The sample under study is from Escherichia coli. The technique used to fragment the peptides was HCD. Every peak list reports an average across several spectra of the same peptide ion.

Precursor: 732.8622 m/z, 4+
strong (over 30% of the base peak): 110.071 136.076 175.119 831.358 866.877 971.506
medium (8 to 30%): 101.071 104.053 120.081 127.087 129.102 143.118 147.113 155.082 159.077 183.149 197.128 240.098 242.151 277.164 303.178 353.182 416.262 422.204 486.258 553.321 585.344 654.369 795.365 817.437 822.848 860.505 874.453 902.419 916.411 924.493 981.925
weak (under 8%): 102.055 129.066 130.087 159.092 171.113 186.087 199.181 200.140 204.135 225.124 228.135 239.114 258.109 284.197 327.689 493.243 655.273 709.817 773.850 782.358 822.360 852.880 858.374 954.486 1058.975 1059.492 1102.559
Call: QLQSALVETAQNNQDAVM[+15.9949]PGYTHLQR
Certainty: fairly high
Modifications: oxidation on M18
Chemical formula: C123H198N38O43S
Share of listed intensity explained: 50%
Backbone bonds with an ion: 9 of 25
Protein's organism: Escherichia coli
Residues whose order the peaks leave open: Q1-L2, Q3-M18
Fragment matches: 101.071 is a1; 102.055 is imm(E); 104.053 is imm(M); 110.071 is imm(H); 127.087 is int. PG-CO; 136.076 is imm(Y); 143.118 is int. AV-CO; 155.082 is int. PG; 159.077 is int. SA; 171.113 is int. AV; 175.119 is y1; 225.124 is b2-NH3; 239.114 is int. TH; 242.151 is b2; 277.164 is y4++; 284.197 is int. ALV; 303.178 is y2; 327.689 is y5++; 353.182 is b3-NH3; 416.262 is y3; 486.258 is y8++; 553.321 is y4; 654.369 is y5; 817.437 is y6; 874.453 is y7; 954.486 is y8-NH3; 971.506 is y8